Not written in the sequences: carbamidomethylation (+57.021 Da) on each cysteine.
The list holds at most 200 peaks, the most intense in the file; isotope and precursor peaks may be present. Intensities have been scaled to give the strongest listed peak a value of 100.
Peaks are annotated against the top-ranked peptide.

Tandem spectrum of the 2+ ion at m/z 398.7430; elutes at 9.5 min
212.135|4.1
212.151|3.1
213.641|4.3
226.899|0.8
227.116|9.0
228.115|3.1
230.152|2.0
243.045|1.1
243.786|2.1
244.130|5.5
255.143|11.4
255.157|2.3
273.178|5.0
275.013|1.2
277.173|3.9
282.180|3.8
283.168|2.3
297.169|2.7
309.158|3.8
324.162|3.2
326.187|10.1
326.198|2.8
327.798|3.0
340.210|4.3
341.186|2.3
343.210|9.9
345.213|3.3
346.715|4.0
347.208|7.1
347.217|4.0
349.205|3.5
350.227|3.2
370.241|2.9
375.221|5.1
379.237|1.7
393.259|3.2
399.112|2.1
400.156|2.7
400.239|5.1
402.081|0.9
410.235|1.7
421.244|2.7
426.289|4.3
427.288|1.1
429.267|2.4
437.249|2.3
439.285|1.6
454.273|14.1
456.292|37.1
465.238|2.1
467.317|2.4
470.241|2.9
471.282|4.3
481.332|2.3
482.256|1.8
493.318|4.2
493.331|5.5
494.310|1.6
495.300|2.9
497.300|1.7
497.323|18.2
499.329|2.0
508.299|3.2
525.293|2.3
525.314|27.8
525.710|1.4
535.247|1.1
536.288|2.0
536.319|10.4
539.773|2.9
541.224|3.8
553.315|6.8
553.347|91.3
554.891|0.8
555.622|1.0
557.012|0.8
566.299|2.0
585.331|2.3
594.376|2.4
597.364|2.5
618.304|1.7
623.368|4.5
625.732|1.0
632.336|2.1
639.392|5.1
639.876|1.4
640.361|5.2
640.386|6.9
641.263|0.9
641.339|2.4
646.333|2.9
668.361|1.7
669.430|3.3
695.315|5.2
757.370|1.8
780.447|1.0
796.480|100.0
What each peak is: 343.21 = y3; 456.29 = y4; 553.35 = y5; 277.17 = y5 2+; 454.27 = b4; 525.31 = b5; 255.14 = y2-NH3; 326.19 = y3-NH3; 536.32 = y5-NH3; 346.72 = y6-NH3 2+; 227.12 = b2-NH3; 324.16 = b3-NH3; 437.25 = b4-NH3; 497.32 = a5; 796.48 = parent; 282.18 = int. PLA
Best candidate: SRPLAPR, probable
Calculated mass: 795.4715 Da
Precursor error: -0.1 ppm
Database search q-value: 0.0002
Source protein: DNA polymerase III subunit epsilon (dnaQ, A0A0H3C3K6)
Protein positions: 198-204
Precursor neutral mass: 795.471 Da
Order not shown by the fragments: S1-R2, P6-R7

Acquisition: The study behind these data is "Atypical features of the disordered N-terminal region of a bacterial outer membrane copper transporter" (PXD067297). Source species: Caulobacter vibrioides NA1000. The sample: strain: NA1000; medium: PYE. Peptides were generated by digestion with trypsin. MS used: timsTOF Pro.